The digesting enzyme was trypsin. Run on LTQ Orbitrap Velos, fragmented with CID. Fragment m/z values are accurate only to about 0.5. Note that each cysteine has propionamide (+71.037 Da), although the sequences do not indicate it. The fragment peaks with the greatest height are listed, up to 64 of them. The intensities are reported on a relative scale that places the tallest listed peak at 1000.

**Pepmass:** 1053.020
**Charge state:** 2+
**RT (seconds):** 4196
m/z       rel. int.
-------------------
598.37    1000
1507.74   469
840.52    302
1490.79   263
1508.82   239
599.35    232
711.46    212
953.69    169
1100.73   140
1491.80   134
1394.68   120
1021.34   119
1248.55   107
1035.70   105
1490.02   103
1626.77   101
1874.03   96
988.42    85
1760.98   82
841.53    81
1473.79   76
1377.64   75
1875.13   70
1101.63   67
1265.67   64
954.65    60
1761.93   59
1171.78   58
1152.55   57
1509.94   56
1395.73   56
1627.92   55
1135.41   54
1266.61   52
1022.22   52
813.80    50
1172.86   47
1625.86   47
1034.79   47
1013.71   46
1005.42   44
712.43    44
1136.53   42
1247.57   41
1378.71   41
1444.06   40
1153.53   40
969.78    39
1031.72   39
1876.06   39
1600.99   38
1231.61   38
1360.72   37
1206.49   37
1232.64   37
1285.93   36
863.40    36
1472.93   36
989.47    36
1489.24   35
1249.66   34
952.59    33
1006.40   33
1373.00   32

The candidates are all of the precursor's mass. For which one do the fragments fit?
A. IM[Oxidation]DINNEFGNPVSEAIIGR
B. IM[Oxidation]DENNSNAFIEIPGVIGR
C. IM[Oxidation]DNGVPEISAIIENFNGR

B
The counts of b and y ions that match are 3 for A, 16 for B and 1 for C.

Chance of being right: 0.99
What each peak is: 598.37: y6 | 599.35: y6 iso1 | 711.46: y7 | 712.43: y7 iso1 | 840.52: y8 | 841.53: y8 iso1 | 953.69: y9 | 954.65: y9 iso1 | 988.42: b9-NH3 | 989.47: b9-NH3 iso1 | 1005.42: b9 | 1006.40: b9 iso1 | 1100.73: y10 | 1101.63: y10 iso1 | 1152.55: b10 | 1153.53: b10 iso1 | 1171.78: y11 | 1172.86: y11 iso1 | 1247.57: b11-H2O | 1248.55: b11-NH3 | 1249.66: b11-NH3 iso1 | 1265.67: b11 | 1266.61: b11 iso1 | 1285.93: y12 | 1377.64: b12-NH3 | 1378.71: b12-NH3 iso1 | 1394.68: b12 | 1395.73: b12 iso1 | 1490.79: b13-NH3 | 1491.80: b13-NH3 iso1 | 1507.74: b13 | 1508.82: b13 iso1 | 1600.99: y15 | 1760.98: b16 | 1761.93: b16 iso1 | 1874.03: b17 | 1875.13: b17 iso1